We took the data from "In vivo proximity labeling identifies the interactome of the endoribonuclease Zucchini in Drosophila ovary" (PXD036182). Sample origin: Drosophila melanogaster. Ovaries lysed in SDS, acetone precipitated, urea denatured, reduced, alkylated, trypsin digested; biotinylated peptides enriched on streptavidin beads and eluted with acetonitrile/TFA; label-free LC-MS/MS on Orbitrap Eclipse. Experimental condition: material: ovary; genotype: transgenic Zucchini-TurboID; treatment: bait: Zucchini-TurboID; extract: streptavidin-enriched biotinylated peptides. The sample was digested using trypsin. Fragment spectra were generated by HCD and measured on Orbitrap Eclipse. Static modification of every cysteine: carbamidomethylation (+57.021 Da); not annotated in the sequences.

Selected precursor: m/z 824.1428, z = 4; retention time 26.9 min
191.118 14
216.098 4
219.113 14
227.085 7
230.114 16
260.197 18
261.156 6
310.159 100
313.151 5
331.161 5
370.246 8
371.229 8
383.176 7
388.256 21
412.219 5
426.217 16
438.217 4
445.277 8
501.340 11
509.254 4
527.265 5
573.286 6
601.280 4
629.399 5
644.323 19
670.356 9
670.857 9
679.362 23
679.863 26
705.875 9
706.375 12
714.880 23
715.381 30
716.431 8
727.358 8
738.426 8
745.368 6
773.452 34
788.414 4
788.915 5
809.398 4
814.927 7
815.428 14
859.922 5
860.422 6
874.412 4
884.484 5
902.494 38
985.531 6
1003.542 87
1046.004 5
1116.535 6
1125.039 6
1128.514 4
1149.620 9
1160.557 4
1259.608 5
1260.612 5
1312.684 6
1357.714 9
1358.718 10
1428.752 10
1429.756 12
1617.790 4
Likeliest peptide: TQTVSNQSQAGTGSDLTSSMYGK(+226.08)GHVALNK - 40%
Measured neutral mass: 3292.542 Da
Peaks accounted for:
m/z 230.114: b2
m/z 1149.620: y9
m/z 445.277: y4
m/z 738.426: y7
m/z 1312.684: y10
m/z 860.422: y14(2+) M+1
m/z 261.156: y2
m/z 1125.039: y20(2+)
m/z 1116.535: y20-NH3(2+)
m/z 412.219: b4-H2O
m/z 313.151: b3-H2O
m/z 1046.004: y18(2+)
m/z 331.161: b3
m/z 859.922: y14(2+)
m/z 1160.557: y21(2+)
m/z 1617.790: y13
m/z 809.398: y13(2+)